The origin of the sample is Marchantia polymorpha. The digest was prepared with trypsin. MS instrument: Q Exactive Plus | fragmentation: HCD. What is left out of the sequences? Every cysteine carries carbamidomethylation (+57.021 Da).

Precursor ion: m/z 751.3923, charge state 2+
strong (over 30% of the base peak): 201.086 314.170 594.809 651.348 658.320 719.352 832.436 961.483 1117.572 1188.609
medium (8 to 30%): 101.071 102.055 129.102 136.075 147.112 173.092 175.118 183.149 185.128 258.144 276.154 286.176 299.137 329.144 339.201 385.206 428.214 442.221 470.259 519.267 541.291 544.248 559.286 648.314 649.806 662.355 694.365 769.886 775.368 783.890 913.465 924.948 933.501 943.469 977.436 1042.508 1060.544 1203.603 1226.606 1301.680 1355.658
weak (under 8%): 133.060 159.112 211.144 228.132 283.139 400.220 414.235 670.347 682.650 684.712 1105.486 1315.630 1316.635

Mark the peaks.
147.112  y1
276.154  y2
519.267  y4
648.314  y5
719.352  y6
832.436  y7
961.483  y8
1060.544  y9
1117.572  y10
559.286  y10++
1188.609  y11
594.809  y11++
1301.680  y12
651.348  y12++
201.086  b2
314.170  b3
385.206  b4
442.221  b5
541.291  b6
670.347  b7
1226.606  b12
1355.658  b13
129.102  y1-H2O
258.144  y2-H2O
943.469  y8-H2O
173.092  a2
286.176  a3
414.235  a5
185.128  internal-IA
228.132  internal-AGV
102.055  imm E

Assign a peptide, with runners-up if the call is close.
AEIAGVQ(+0.98)LAEKDEK, probability 0.99

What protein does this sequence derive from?
Ricin B lectin domain-containing protein (AXG93_4079s1000, A0A176VUP4), residues 311 to 324.